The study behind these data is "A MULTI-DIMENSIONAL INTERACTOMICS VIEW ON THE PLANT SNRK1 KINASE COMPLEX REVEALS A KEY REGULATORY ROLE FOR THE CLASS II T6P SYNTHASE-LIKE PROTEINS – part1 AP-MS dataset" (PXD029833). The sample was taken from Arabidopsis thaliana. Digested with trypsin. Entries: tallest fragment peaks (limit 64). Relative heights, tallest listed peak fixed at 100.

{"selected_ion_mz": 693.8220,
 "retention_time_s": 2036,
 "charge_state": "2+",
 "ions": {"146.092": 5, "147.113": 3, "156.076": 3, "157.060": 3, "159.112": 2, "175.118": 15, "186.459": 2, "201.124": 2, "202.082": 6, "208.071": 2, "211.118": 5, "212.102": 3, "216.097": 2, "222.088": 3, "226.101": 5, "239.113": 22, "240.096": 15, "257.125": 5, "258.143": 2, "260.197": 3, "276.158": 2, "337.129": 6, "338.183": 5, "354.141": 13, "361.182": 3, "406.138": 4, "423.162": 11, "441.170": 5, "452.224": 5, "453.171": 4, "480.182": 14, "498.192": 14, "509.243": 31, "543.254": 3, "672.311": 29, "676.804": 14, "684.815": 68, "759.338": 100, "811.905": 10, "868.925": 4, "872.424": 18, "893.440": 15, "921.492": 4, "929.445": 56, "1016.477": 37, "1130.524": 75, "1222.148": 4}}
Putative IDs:
  QQNSGLSYGNYR (0.99)
Precursor mass error: -2.1 ppm | Intensity explained: 79% | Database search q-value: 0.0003 | Observed mass: 1385.629 Da
Peak labels: 175.118 [y1+]; 201.124 [LS internal]; 202.082 [NS internal]; 239.113 [b2-H2O+]; 240.096 [b2-NH3+]; 257.125 [b2+]; 258.143 [SGL internal]; 338.183 [y2+]; 354.141 [b3-NH3+]; 441.170 [b4-NH3+]; 452.224 [y3+]; 498.192 [b5-NH3+]; 509.243 [y4+]; 672.311 [y5+]; 684.815 [parent-H2O++]; 759.338 [y6+]; 872.424 [y7+]; 929.445 [y8+]; 1016.477 [y9+]; 1130.524 [y10+]